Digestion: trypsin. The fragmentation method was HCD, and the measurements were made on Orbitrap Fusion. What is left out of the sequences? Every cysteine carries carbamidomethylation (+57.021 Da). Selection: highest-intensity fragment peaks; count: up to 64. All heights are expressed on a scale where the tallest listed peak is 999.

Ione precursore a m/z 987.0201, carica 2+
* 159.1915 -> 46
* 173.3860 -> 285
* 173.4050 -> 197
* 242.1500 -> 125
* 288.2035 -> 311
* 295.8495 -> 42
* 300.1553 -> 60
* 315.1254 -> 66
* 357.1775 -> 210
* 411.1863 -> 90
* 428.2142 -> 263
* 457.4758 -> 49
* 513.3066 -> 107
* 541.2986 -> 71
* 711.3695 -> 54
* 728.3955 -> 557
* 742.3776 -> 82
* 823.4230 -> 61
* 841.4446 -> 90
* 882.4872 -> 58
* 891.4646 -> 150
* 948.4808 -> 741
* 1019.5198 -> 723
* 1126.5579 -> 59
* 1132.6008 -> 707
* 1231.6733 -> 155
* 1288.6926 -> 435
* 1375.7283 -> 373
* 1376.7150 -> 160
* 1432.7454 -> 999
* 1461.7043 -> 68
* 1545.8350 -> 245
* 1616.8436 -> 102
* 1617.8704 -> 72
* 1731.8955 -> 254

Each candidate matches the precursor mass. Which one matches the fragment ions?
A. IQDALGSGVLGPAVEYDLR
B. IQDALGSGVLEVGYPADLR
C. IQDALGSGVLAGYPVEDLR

Option: C; peptide: IQDALGSGVLAGYPVEDLR.

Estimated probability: 99%
Labelled peaks:
288.20  y2 +LR
728.40  y6
891.46  y7 +Y
948.48  y8 +G
1019.52  y9 +A
1132.60  y10 +L
1231.67  y11 +V
1288.69  y12 +G
1375.73  y13 +S
1432.75  y14 +G
1545.84  y15 +L
1731.90  y17 +DA
242.15  b2 +IQ
357.18  b3 +D
428.21  b4 +A
541.30  b5 +L
742.38  b8 +GSG
841.44  b9 +V
711.37  y6-NH3
411.19  b4-NH3
513.31  a5
300.16  int. DAL